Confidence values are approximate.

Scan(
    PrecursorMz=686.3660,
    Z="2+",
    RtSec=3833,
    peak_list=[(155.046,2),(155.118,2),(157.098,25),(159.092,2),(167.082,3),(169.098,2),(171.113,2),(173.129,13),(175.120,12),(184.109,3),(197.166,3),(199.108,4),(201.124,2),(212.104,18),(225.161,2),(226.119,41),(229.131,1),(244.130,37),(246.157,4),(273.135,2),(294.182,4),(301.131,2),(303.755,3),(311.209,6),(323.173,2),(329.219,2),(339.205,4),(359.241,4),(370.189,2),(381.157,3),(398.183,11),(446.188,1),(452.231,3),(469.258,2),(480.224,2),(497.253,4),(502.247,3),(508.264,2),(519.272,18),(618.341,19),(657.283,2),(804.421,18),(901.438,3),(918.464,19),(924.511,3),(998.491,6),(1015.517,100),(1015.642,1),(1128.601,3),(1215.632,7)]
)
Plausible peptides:
#1 GVSLPNWVC(cam)LAR: 99%
Modified residues: carbamidomethylation on C9; Calculated monoisotopic mass: 1370.7129 Da; Share of listed intensity explained: 88%; Backbone bonds with an ion: 10 of 11; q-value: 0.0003; Source protein: lysozyme (LYZ, F7CU94); Observed mass: 1370.717 Da
Peak annotations: 175.12 is y1; 246.16 is y2; 359.24 is y3; 519.27 is y4; 618.34 is y5; 804.42 is y6; 918.46 is y7; 1015.52 is y8; 508.26 is y8^2; 1128.60 is y9; 1215.63 is y10; 157.10 is b2; 244.13 is b3; 229.13 is y2-NH3; 502.25 is y4-NH3; 901.44 is y7-NH3; 998.49 is y8-NH3; 226.12 is b3-H2O; 339.21 is b4-H2O; 173.13 is internal SL-CO; 184.11 is internal PN-CO; 201.12 is internal SL; 212.10 is internal PN; 273.14 is internal NW-CO; 301.13 is internal NW; 398.18 is internal PNW; 446.19 is internal WVC(cam); 497.25 is internal PNWV; 657.28 is internal PNWVC(cam); 159.09 is W immonium

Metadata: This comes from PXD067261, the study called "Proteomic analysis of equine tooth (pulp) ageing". The sample originates from Equus caballus. The sample: material: dental pulp of cheek tooth; extract: guanidine hydrochloride extract. enzyme=trypsin. MS used: Q Exactive HF.